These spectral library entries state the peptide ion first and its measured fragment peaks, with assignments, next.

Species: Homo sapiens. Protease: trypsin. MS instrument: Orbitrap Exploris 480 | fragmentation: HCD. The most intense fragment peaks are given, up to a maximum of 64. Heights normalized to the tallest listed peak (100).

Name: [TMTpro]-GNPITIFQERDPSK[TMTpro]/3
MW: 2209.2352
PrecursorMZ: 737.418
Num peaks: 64
110.0711 30
120.0806 39 imm F
136.0756 19
175.1186 23
183.1486 11
230.1698 70
232.1767 13
233.1801 28
305.2139 46 cleaved tag
321.2090 37
323.2244 75
362.2356 24 b1
388.2877 17
394.2347 13
448.2831 14 a2
451.3191 75 y1
453.7691 9 y5^2
476.2780 76 b2
536.2986 14
538.3512 13 y2
548.3718 14
564.4026 18
578.3341 10
619.3359 12
635.4039 96 y3
651.4355 18
652.4379 20
658.4196 12 a4
686.4157 28 b4
709.3672 9
731.4143 9 prec-H2O^3
750.4324 15 y4
752.4337 12
769.4521 13 b5-H2O
787.4615 25 b5
788.4227 51 b11^2
836.5588 11
867.9866 28 y12^2
882.5371 13 b6-H2O
889.4635 12
900.5460 15 b6
906.5307 10 y5
991.0397 22
1016.5441 10
1018.5512 21 y6-NH3
1019.5526 34
1025.0560 43
1025.5557 95
1027.5621 100
1310.7025 24 y8
1415.7059 12
1419.7220 11
1420.7257 19
1423.7900 12 y9
1524.8315 20 y10
1575.8441 13 b11
1579.8441 13
1887.9679 13
1889.9724 16
1895.9882 11
1896.9907 15
1897.9924 22
1900.0015 24
1902.0015 22
Confidence: firm

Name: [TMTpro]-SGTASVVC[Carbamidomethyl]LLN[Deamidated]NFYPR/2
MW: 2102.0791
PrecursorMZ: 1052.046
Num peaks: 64
110.0711 3
116.9502 4
120.0807 4 imm F
136.0754 4 imm Y
138.0547 10
168.0647 2
175.1186 8 y1
204.0864 4
230.1698 10
233.1798 5
255.1446 14 y2-NH3
272.1712 11 y2
305.2140 8 cleaved tag
323.2244 6
392.2458 9 b1
418.2069 3 y3-NH3
435.2351 4 y3
449.2666 3 b2
451.3184 5
453.7614 2
475.3184 3
550.3149 5 b3
582.3013 4 y4
593.3578 2 a4
621.3521 7 b4
679.3181 5 y5-NH3
690.3726 2 b5-H2O
696.3448 100 y5
708.3830 13 b5
750.4452 4
765.3658 4
779.4554 5 a6
789.4388 5 b6-H2O
793.3621 3
794.3473 4 y6-NH3
807.4513 13 b6
811.3714 25 y6
849.5129 5
906.5198 12 b7
924.4520 4 y7
948.5820 4
1037.5404 2 y8
1038.5494 4 a8
1043.5389 5 prec-NH3^2
1066.5503 6 b8
1088.6278 2
1179.6356 5 b9
1197.5691 4 y9
1198.5729 6 y9 isotope
1292.7212 3 b10
1293.7200 4 b10 isotope
1296.6387 4 y10
1297.6432 6 y10 isotope
1407.7448 4 b11
1408.7462 9
1482.7408 3 y12
1483.7386 5 y12 isotope
1554.7750 4
1712.8458 5
1799.8851 3
1925.9368 3
1941.9478 2
1942.9540 11
1946.9652 8
Confidence: firm

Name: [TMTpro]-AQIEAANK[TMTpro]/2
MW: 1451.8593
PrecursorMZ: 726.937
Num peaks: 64
120.0806 4
143.0812 4
144.0836 5
155.0813 4
171.0761 7
175.1187 14
176.1593 6
230.1698 36
233.1798 6
274.1868 4
305.2140 29 cleaved tag
323.2248 11
348.2558 11 a1
362.2348 4
376.2509 24 b1
388.2876 10
404.2818 6
427.2953 5
451.3193 18 y1
476.3151 4 a2
504.3095 26 b2
565.3618 15 y2
589.3987 7 a3
617.3931 13 b3
636.3993 14 y3
696.3738 11
705.3803 8
707.4366 14 y4
709.3808 6
718.4312 6
734.4721 4
746.4357 21 b4
817.4724 12 b5
818.4744 15 y5-H2O
836.4779 14 y5
888.5092 9 b6
889.5117 12
949.5616 5 y6
950.5622 6
963.5139 6
1002.5519 5 b7
1003.5526 6 b7 isotope
1021.4865 13
1077.6195 4 y7
1078.6262 6
1139.6112 4
1149.6625 4
1223.7015 4
1224.6238 7
1224.7073 5
1276.6293 4
1278.7256 12
1280.6456 5
1281.6370 5
1292.6472 26
1293.6512 39
1295.7449 43
1296.6350 13
1296.7565 100
1297.6655 35
1298.6616 41
1299.6646 52
1325.6600 3
1326.6606 6
Confidence: firm

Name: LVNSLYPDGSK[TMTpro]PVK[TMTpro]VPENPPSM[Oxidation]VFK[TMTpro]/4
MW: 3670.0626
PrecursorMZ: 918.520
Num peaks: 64
136.0753 15 imm Y
184.0712 8 int NS-H2O
185.1643 52 a2
202.0816 19 int NS
213.1592 33 b2
230.1696 16
233.1796 14
283.1390 8
297.1549 16 int NSL-H2O
305.2136 18 cleaved tag
315.1654 30 int NSL
327.2018 18 b3
341.1446 9 int PEN
369.2122 10
388.2869 17
395.2642 8
396.2231 30 b4-H2O
410.2387 10
414.2336 23 b4
428.2491 10
451.3188 40 y1
478.2285 11 int NSLY
499.3226 14 a5
509.3068 15 b5-H2O
527.3172 10 b5
531.3180 45 y7-CH4SO^2
563.3169 100 y7^2
598.3867 57 y2
629.4291 10 int K[TMTpro]PV
652.9294 12
697.4551 24 y3
709.4352 25
728.4974 22 int PVK[TMTpro]V
733.3861 9 y10^2
744.9714 7
758.4681 7 int K[TMTpro]VPE
758.9689 60
780.4922 10 y4-CH4SO
789.4407 36 int PDGSK[TMTpro]
790.9659 12
822.9980 12
840.5001 24
867.5233 12 y5-CH4SO
872.0153 13
920.5272 7
929.0371 45
931.5215 10 y5
952.5067 11
964.5752 24 y6-CH4SO
973.2351 20
994.5673 26 y19^3
997.5793 7
1010.5695 15 y6-H2O
1027.5880 8
1028.5751 24 y6
1061.6294 42 y7-CH4SO
1065.1318 9 y14-CH4SO^2
1068.6343 16
1097.1310 10 y14^2
1103.6567 8 b15^2
1125.6274 36 y7
1401.7673 22 y10-CH4SO
1465.7656 20 y10
1516.9329 14
Confidence: firm

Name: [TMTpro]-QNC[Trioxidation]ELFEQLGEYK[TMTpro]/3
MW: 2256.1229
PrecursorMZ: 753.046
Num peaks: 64
110.0711 9
112.0756 3
120.0806 100 imm F
136.0755 19 imm Y
147.0764 4
159.0914 7
171.1124 4 int LG
175.1187 6
187.0708 8 int GE
197.1283 6
214.1548 5 int QL-CO
230.1701 12
232.1765 4
233.1801 5
240.0976 17 int EQ-H2O
242.1496 4 int QL
249.1235 9 int FE-CO
258.1078 8 int EQ
277.1178 20 int FE
277.2238 5
300.1556 5 int LGE
302.0977 5
305.2141 17 cleaved tag
307.6947 3 y2^2
323.2248 49
353.2082 4
388.2879 5
405.1760 7 int FEQ
414.1788 6
418.2982 5
433.2728 23 b1
439.2325 7
440.2823 5
451.3192 65 y1
503.7534 8
547.3157 20 b2
550.3882 8
590.3566 33
606.3394 4
614.3820 52 y2
616.3374 6
646.4081 3
665.4142 5
681.2825 4 b3-NH3
698.3092 19 b3
705.4098 7
728.3525 4
735.4503 8
743.4250 14 y3
744.3766 3
745.3788 69
799.3542 12 a4
800.4453 69 y4
810.3254 12 b4-NH3
820.4401 4
827.3508 89 b4
828.4759 7
877.4601 4
912.4387 6 a5
913.5277 15 y5
923.4116 6 b5-NH3
940.4344 26 b5
1006.4994 18
1119.5829 5
Confidence: good